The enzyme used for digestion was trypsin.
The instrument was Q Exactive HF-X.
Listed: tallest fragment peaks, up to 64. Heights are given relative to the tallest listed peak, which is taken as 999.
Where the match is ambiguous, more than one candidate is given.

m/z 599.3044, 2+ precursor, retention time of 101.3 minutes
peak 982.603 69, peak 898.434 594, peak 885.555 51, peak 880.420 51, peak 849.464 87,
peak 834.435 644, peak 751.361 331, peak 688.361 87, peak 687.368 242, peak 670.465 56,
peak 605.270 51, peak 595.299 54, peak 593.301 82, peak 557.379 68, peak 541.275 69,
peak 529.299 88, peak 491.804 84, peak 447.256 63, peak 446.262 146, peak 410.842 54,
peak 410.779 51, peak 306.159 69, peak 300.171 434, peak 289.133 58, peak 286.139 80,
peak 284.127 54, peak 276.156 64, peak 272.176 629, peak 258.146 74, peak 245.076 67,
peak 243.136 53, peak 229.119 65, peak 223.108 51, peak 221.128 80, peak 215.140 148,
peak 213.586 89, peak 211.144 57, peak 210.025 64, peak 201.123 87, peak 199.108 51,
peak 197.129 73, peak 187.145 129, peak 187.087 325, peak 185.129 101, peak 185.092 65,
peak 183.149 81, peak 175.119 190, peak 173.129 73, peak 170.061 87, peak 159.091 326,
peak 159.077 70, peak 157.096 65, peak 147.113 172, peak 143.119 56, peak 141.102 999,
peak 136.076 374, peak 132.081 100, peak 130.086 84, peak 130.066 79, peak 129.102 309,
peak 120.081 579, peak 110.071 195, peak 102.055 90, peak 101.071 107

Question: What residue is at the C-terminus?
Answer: Lysine, i.e. K.

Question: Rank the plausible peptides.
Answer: LWFGTM(ox)GLEK, very strong

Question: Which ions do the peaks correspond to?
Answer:
147.113 y1
276.156 y2
446.262 y4
593.301 y5
751.361 y7
898.434 y8
300.171 b2
129.102 y1-H2O
130.086 y1-NH3
258.146 y2-H2O
529.299 y5-CH4SO
687.368 y7-CH4SO
834.435 y8-CH4SO
880.420 y8-H2O
272.176 a2
102.055 imm. E
120.081 imm. F
159.091 imm. W

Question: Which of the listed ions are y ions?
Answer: y1, y2, y4, y5, y7 and y8.

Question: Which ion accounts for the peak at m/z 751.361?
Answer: Ion y7 is the peak at m/z 751.361: the last 7 residues (GTMGLEK), charge 1+.

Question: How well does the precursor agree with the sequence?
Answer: With a calculated m/z of 599.3023, the error comes to +3.6 ppm.

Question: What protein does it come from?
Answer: Regucalcin (DPMN_192708, A0A9D4BFX8, Dreissena polymorpha), residues 110 to 119 (other genes whose proteins hold it: 1).